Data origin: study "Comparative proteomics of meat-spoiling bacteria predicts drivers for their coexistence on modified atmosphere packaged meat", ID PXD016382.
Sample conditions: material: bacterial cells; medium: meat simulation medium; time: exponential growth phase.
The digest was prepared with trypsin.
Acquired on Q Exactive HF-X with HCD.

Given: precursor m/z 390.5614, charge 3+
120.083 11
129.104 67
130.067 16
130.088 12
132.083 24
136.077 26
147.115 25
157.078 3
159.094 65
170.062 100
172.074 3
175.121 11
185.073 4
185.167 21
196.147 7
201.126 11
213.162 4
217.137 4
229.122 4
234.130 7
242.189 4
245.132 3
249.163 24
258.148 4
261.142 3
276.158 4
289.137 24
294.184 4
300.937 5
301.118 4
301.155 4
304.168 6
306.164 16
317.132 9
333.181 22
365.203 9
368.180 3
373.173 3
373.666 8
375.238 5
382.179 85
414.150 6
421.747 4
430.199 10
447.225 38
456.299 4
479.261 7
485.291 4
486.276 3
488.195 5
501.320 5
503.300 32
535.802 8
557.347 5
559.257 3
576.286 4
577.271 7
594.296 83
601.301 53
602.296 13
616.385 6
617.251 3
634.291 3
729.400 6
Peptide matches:
1) VLDIKPAEER, 90%
Mods: none
Calculated monoisotopic mass: 1168.6452 Da
Error: +14.7 ppm
Intensity explained: 13%
Bonds covered: 7 of 9
Neutral mass: 1168.662 Da
Order not fixed by the main ion series: P6-E8
Explained peaks:
m/z 601.30: y5+
m/z 185.17: a2+
m/z 175.12: y1+
m/z 365.20: y6++
m/z 535.80: y9++
m/z 479.26: y8++
m/z 304.17: y2+
m/z 729.40: y6+
m/z 301.16: y5++
m/z 213.16: b2+
m/z 421.75: y7++